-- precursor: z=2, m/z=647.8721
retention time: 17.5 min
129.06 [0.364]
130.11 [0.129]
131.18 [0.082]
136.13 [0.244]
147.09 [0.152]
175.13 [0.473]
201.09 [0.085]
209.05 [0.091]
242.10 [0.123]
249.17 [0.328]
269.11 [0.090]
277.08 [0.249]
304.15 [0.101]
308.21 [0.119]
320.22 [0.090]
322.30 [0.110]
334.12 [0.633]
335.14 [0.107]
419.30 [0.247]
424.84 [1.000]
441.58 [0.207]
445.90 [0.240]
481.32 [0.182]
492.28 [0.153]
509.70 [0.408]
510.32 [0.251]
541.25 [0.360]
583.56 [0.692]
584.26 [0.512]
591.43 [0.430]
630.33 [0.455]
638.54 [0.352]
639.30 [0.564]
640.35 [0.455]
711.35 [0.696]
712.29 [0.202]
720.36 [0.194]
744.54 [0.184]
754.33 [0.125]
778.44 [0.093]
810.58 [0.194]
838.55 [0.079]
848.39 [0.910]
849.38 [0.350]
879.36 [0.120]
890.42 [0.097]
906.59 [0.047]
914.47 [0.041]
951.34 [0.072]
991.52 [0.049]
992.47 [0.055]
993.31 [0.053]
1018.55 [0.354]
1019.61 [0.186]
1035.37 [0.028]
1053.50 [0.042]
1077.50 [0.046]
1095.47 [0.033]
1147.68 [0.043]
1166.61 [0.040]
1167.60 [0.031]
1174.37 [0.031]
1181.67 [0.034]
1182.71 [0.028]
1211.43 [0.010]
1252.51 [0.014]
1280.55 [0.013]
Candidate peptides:
1. LYGIHAVTHRK | 0.99
Elemental formula: C59H95N19O14; Precursor mass error: -0.7 ppm; Explained intensity: 62%; Observed mass: 1293.730 Da
Peak labels: y1 (147.09); y4 (541.25); y5 (640.35); y6 (711.35); y7 (848.39); y7^2 (424.84); y8^2 (481.32); y9 (1018.55); y9^2 (509.70); y10 (1181.67); y10^2 (591.43); b2 (277.08); b3 (334.12); b5 (584.26); b7 (754.33); b9 (992.47); y1-H2O (129.06); a2 (249.17); a4 or b8-H2O^2 (419.30); prec-H2O^2 (639.30); Y immonium (136.13); y6 isotope (712.29); y7 isotope (849.38); y9 isotope (1019.61); y10 isotope (1182.71)

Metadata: The protease used was trypsin. Fragment spectra were generated by HCD and measured on Orbitrap Fusion. Fragment m/z values are accurate only to about 0.5.